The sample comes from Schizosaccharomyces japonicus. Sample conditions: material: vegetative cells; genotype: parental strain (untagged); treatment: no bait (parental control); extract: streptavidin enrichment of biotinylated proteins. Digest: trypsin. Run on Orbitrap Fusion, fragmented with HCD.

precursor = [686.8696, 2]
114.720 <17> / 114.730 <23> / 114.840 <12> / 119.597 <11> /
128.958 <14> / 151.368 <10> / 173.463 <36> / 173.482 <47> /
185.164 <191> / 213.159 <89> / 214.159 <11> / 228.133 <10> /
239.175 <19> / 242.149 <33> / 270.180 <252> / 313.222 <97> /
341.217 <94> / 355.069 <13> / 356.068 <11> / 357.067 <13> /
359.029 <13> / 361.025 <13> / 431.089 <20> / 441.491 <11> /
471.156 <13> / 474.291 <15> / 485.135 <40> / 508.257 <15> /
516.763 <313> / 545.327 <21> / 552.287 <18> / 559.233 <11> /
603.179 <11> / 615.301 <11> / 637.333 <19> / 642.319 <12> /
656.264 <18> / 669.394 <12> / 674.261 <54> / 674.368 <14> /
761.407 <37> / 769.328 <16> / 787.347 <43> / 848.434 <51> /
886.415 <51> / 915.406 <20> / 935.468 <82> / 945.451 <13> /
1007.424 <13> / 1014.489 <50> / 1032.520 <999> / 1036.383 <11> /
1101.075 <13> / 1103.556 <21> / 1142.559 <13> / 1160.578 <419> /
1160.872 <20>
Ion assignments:
185.164  a2
213.159  b2
242.149  internal IGA
270.180  b3
313.222  a4
341.217  b4
474.291  y4
516.763  y10++
545.327  y5
552.287  y11++
559.233  internal PSSSEA
637.333  y13++
674.368  y6
761.407  y7
848.434  y8
935.468  y9
1032.520  y10
1103.556  y11
1142.559  y12-H2O
1160.578  y12
Likeliest peptide: VIGAPSSSEADLVK
Posterior probability: 0.99
Modified residues: none
Formula: C59H101N15O22
Calculated mass: 1371.7246 Da
Precursor mass error: +0.1 ppm
Share of listed intensity explained: 79%
Bond coverage: 10 of 13
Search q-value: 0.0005
Source protein: Saccharopine dehydrogenase [NADP(+), L-glutamate-forming] (lys9, B6JXD3)
Species: Schizosaccharomyces japonicus